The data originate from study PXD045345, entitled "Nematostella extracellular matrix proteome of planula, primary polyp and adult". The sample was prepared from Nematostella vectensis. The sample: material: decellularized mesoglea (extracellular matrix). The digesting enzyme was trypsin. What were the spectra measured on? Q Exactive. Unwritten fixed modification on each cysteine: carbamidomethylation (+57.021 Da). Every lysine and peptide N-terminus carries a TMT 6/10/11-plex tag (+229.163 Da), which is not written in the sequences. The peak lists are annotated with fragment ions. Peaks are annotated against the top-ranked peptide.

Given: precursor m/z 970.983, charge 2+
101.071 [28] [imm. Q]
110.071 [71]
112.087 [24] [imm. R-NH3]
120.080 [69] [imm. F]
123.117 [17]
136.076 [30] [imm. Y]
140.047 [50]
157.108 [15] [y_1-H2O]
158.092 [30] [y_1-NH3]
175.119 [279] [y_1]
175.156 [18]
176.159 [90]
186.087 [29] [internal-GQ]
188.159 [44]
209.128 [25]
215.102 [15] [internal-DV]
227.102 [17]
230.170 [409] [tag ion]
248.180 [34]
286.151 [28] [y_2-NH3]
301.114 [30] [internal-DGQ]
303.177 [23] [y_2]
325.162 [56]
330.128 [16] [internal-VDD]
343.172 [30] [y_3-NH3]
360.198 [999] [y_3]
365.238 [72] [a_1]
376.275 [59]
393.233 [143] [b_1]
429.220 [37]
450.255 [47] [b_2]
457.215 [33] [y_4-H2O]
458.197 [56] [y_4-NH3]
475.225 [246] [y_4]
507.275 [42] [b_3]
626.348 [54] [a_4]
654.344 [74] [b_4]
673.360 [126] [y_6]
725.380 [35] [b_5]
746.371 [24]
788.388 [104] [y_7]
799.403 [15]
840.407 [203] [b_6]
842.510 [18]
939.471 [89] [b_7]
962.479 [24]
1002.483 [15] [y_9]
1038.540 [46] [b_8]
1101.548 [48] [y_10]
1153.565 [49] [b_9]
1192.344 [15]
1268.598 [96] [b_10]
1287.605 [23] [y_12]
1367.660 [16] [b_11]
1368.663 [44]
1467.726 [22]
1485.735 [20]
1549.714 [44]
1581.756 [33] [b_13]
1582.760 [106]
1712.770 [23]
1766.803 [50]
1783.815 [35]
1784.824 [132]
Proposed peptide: YGGFADVVDDVVDGQR
How sure: 99%
Not ruled out: none found
Mods: only the fixed ones | Monoisotopic mass: 1939.9479 Da | Matched intensity: 77% | Backbone bonds with an ion: 15 of 15 | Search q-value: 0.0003 | Protein's organism: Nematostella vectensis